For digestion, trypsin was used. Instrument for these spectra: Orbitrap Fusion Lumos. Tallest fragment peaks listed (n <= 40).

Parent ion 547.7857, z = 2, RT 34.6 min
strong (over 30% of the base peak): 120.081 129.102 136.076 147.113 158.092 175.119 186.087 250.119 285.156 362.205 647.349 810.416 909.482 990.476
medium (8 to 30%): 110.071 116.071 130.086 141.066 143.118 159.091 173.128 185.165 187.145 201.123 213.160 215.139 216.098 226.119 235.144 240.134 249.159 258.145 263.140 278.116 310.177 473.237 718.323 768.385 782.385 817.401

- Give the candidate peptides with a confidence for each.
  NAVYVWSQK, probability 0.99

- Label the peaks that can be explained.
  - 147.113: y1+
- 362.205: y3+
- 647.349: y5+
- 810.416: y6+
- 909.482: y7+
- 186.087: b2+
- 285.156: b3+
- 129.102: y1-H2O+
- 130.086: y1-NH3+
- 258.145: y2-NH3+
- 158.092: a2+
- 216.098: internal SQ
- 235.144: internal VY-CO
- 263.140: internal VY
- 136.076: Y immonium
- 159.091: W immonium

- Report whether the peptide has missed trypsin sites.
  It has none.

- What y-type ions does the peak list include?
  y1, y3, y5, y6 and y7.

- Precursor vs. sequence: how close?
  Theoretical m/z 547.7851; mass error +1.1 ppm.